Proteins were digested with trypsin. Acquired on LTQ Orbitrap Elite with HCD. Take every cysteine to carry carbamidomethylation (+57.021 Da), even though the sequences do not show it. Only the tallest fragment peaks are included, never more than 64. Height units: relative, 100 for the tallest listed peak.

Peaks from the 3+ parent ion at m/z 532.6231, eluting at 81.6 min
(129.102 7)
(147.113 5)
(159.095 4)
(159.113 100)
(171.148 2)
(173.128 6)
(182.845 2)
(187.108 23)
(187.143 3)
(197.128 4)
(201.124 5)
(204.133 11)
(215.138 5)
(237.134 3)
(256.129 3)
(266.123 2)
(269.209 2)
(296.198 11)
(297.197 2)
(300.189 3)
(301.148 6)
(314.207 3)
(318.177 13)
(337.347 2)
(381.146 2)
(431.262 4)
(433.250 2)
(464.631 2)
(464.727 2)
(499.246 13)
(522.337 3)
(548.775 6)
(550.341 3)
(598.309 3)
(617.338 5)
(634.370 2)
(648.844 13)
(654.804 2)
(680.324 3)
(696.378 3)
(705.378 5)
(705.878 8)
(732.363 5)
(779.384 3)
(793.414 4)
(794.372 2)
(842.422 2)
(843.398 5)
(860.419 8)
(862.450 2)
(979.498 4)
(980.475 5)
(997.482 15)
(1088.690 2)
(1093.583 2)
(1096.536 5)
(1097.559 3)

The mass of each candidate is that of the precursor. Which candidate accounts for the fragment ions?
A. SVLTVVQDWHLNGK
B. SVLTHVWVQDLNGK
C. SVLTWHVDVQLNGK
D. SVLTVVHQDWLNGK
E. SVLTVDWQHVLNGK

D, peptide SVLTVVHQDWLNGK. b and y ion matches: 13 for A, 9 for B, 9 for C, 16 for D and 11 for E.

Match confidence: near certain
Marked peaks:
129.102: y1-18
147.113: y1
159.113: a2
173.128: int. TV-28
187.108: b2
187.143: int. LT-28
197.128: int. LT-18
201.124: int. TV
204.133: y2
215.138: int. LT
237.134: int. VH
266.123: int. HQ
296.198: int. VLT-18
300.189: b3
301.148: y3-17
314.207: int. VLT
318.177: y3
431.262: y4
499.246: y8^2+
548.775: y9^2+
598.309: y10^2+
617.338: y5
648.844: y11^2+
696.378: y12-18^2+
705.378: y12^2+
705.878: y12^2+ M+1
732.363: y6
842.422: y7-18
843.398: y7-17
860.419: y7
980.475: y8-17
997.482: y8
1096.536: y9